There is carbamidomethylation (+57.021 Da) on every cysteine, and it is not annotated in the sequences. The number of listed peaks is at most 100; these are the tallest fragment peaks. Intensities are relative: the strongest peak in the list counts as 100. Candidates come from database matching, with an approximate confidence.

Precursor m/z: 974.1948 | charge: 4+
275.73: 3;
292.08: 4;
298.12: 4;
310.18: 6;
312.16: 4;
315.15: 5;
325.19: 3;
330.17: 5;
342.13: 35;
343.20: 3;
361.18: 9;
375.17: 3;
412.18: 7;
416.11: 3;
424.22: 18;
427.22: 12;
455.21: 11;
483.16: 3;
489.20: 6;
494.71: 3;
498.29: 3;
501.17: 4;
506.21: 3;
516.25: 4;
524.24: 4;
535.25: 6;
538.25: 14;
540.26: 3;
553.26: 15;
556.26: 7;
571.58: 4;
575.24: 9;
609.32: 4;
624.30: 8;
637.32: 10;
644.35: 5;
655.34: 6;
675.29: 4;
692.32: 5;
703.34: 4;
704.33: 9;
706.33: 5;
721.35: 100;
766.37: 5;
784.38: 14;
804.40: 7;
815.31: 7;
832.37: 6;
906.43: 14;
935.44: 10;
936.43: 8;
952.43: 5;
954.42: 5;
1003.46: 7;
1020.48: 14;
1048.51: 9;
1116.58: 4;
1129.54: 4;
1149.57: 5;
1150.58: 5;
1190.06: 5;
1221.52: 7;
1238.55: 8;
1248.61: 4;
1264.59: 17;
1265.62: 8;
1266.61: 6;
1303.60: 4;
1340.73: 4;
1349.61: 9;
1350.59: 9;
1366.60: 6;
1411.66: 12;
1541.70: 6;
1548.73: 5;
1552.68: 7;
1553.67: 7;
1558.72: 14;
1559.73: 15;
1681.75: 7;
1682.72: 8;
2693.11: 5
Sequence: DKVSLTCMITDFFPEDITVEWQW(+31.99)NGQPAENYK
Assignment confidence: very likely, 90%
Also possible: nothing close
Modified residues: dioxidation on W23
Chemical formula: C174H253N41O57S2
Calculated mass: 3892.7600 Da
Precursor error: -2.6 ppm
Cleavages seen: 19 of 31
Assigned peaks: 292.08 is internal CM | 310.18 is y2 | 312.16 is internal ITD-18 | 315.15 is internal WQ | 325.19 is b3-18 | 330.17 is internal ITD | 342.13 is internal PED | 343.20 is b3 | 361.18 is y6^2+ | 375.17 is internal LTC | 412.18 is internal PAEN | 424.22 is y3 | 455.21 is internal PEDI | 489.20 is internal FPED | 506.21 is internal LTCM | 516.25 is b9-17^2+ | 535.25 is y4-18 | 553.26 is y4 | 556.26 is internal PEDIT | 575.24 is internal PAENY | 624.30 is y5 | 644.35 is b6 | 675.29 is y11-17^2+ | 703.34 is y6-18 | 704.33 is y6-17 | 706.33 is b12^2+ | 721.35 is y6 | 804.40 is b7 | 906.43 is y8 | 935.44 is b8 | 1020.48 is y9 | 1048.51 is b9 | 1149.57 is b10 | 1150.58 is b10 isotope | 1221.52 is y10-17 | 1238.55 is y10 | 1264.59 is b11 | 1366.60 is y11 | 1411.66 is b12 | 1541.70 is b13-17 | 1552.68 is y12 | 1558.72 is b13 | 1559.73 is b13 isotope

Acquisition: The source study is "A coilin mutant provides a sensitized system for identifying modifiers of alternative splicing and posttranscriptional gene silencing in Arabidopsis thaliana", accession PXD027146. Species of origin: Arabidopsis thaliana. Sample conditions: strain: Col-0; material: seedlings; time: 2 weeks old. The sample was digested using trypsin. Acquisition: HCD on Q Exactive.